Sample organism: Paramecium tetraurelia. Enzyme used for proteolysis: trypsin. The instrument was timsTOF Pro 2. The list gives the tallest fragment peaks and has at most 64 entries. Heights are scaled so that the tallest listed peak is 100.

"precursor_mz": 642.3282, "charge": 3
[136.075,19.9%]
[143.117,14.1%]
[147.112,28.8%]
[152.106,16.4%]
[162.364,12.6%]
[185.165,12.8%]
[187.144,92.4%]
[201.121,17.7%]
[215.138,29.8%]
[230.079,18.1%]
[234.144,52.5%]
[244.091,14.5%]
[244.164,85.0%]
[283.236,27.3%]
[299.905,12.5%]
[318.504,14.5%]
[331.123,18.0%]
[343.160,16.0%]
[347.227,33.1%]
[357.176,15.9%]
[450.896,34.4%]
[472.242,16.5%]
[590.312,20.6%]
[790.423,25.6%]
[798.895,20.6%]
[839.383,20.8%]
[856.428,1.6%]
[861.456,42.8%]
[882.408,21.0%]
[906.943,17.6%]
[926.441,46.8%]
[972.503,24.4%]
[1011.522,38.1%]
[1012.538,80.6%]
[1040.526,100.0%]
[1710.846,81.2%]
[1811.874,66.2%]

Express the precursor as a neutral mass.
1923.963 Da, found by subtracting 1.00728 from the m/z and multiplying the difference by 3.

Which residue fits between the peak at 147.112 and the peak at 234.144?
The separation is 87.032, consistent with serine (S) at residue mass 87.032.

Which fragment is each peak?
147.112 y(1)
234.144 y(2)
347.227 y(3)
590.312 y(5)
790.423 y(7)
861.456 y(8)
798.895 y(14)++
1710.846 y(15)
1811.874 y(16)
215.138 b(2)
972.503 y(9)-NH3
187.144 a(2)
201.121 int(SL)
244.091 int(QD)
331.123 int(TND)
343.160 int(NDL)
357.176 int(DLQ)

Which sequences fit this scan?
LTNDLQNHQASLQDLSK
Confidence: 99%
Also possible: nothing close

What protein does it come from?
Uncharacterized protein (GSPATT00013815001, A0D5R8), residues 154 to 170.

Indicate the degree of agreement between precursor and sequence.
Calculation gives m/z 642.3289, hence an error of -1.2 ppm.

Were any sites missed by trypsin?
It has none.